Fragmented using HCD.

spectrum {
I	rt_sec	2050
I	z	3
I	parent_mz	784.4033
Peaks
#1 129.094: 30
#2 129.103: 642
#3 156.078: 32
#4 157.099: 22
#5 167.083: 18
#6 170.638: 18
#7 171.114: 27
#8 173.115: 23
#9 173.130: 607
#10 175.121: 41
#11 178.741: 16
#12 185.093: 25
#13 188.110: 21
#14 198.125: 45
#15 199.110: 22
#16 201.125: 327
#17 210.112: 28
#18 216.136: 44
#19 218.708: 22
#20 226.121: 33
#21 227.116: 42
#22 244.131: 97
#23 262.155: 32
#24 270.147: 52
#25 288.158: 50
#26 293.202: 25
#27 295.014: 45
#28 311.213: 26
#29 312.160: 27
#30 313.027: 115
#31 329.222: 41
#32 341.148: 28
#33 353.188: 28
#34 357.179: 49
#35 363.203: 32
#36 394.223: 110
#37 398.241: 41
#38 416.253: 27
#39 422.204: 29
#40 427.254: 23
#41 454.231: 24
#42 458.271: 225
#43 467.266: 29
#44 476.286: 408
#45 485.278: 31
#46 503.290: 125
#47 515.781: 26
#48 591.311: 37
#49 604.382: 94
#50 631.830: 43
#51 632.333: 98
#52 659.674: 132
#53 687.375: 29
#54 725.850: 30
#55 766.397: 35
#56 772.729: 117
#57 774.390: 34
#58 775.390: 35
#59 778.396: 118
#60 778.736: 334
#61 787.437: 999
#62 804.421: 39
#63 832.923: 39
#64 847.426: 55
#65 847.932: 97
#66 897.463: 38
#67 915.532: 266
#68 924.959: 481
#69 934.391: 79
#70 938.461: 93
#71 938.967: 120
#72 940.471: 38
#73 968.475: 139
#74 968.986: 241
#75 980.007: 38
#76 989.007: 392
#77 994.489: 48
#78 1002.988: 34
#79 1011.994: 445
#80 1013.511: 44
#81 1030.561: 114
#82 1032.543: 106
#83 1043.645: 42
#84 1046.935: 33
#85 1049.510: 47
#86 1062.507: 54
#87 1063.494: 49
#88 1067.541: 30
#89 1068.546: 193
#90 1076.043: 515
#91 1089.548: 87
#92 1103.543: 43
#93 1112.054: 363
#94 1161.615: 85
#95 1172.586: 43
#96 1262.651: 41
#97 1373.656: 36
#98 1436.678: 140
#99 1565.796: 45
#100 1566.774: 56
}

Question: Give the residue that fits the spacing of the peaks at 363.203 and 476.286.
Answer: The two peaks differ by 113.083; this matches leucine or isoleucine (L/I), residue mass 113.084.

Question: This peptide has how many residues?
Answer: Residue count: 22.

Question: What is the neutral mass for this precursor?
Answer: 2350.188 Da, the result of (m/z minus 1.00728) times 3.

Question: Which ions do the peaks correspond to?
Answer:
157.099 internal SP-CO
167.083 internal SP-H2O
173.130 internal SI-CO
175.121 y1
185.093 internal SP
198.125 b2-H2O
199.110 b2-NH3
201.125 internal SI
216.136 b2
244.131 internal DK
270.147 internal SIS-H2O
288.158 internal SIS
311.213 b3-H2O
312.160 internal PVD
329.222 b3
363.203 y3
394.223 y7++
398.241 b4-H2O
416.253 b4
458.271 y8++
476.286 y4
485.278 b5-H2O
503.290 b5
515.781 y9++
591.311 y5
631.830 y11++
687.375 b7
778.396 precursor-H2O+++
778.736 precursor-NH3+++
787.437 y7
832.923 y15++
915.532 y8
924.959 y17++
938.461 b18++
938.967 b18++ isotope
968.475 y18++
1002.988 y19-H2O++
1011.994 y19++
1030.561 y9
1068.546 y20++
1089.548 b11
1103.543 y21-NH3++
1112.054 y21++
1161.615 y10
1172.586 b12-H2O
1262.651 y11
1436.678 b14

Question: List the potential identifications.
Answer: KSISSPSVSSETMDKPVDLSTR, probability 99%

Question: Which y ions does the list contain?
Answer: y1, y3, y4, y5, y7, y8, y9, y10, y11, y15, y17, y18, y19, y20 and y21.

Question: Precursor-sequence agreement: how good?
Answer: Compared with the calculated m/z (784.3968), the error amounts to +8.3 ppm.